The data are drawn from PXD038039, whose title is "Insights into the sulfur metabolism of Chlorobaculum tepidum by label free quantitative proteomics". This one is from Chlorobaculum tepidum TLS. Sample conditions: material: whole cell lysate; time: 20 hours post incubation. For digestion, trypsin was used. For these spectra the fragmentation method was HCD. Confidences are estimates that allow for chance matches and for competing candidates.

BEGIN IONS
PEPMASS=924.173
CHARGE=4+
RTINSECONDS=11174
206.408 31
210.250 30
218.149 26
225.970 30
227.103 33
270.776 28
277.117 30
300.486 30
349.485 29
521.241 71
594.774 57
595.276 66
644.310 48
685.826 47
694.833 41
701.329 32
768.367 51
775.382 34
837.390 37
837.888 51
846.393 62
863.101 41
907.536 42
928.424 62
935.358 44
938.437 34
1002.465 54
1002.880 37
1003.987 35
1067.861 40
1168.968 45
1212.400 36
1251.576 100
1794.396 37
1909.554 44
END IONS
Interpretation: ERVNFEHEFVTFSSYFFFEPESYEEEAVAK
ID confidence: high
Close rivals: none
Elemental formula: C173H233N37O54
Matched intensity: 51%
From protein: Glutamate--tRNA ligase (gltX, Q9F724)
Assignments:
1251.58	y11
521.24	b8++
595.28	b9++ 13C
846.39	b14-H2O++
928.42	b15-NH3++
594.77	b9++
768.37	b12++
837.89	y14++
644.31	b10++
685.83	b11-H2O++
694.83	b11++
938.44	y8
227.10	internal EP
277.12	internal FE
218.15	y2